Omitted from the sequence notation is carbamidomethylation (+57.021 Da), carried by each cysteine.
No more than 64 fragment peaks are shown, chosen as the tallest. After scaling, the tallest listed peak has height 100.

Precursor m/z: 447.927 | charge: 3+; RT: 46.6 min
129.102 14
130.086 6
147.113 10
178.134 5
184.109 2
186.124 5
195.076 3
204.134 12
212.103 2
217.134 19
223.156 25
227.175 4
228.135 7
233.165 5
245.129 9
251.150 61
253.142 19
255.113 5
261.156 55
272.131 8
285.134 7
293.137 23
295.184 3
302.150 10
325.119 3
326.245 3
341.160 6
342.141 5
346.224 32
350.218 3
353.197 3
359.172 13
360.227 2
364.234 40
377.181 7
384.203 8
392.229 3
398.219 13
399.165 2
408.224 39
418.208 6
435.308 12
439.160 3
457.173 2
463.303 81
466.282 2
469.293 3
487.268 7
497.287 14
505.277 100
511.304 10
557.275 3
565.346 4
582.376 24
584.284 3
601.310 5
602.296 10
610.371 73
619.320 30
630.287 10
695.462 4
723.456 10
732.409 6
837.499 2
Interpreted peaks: 129.102 [y1-H2O] | 130.086 [y1-NH3] | 147.113 [y1] | 184.109 [internal-NP-CO] | 186.124 [y2-H2O] | 204.134 [y2] | 212.103 [internal-NP] | 217.134 [internal-PF-CO] | 223.156 [a2] | 227.175 [internal-LL] | 228.135 [internal-IN] | 245.129 [internal-PF] | 251.150 [b2] | 253.142 [y5(2+)] | 261.156 [y3] | 302.150 [internal-PFG] | 326.245 [internal-LLV] | 346.224 [b3-H2O] | 359.172 [internal-NPF] | 360.227 [internal-LVF] | 364.234 [b3] | 408.224 [y4] | 435.308 [a4] | 463.303 [b4] | 505.277 [y5] | 582.376 [a5] | 602.296 [y6-NH3] | 610.371 [b5] | 619.320 [y6] | 695.462 [a6] | 723.456 [b6] | 732.409 [y7] | 837.499 [b7]
Best candidate: HLLVFINPFGGK, confident, 99%
Modified residues: none; Elemental formula: C66H100N16O14; Theoretical neutral mass: 1340.7605 Da; Intensity explained: 80%; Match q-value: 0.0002; Source protein: Ceramide kinase (CERK, Q8TCT0); Residues: 132-143; Precursor neutral mass: 1340.759 Da; Residues the ladder does not order: H1-L2

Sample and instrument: The origin of the sample is Homo sapiens. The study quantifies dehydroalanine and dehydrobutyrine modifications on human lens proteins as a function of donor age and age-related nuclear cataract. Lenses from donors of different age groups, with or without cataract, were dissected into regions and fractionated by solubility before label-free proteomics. The sample: material: lens fiber cells; extract: urea-insoluble fraction. The enzyme used for digestion was trypsin. The instrument in this experiment was Q Exactive; ions were fragmented by HCD.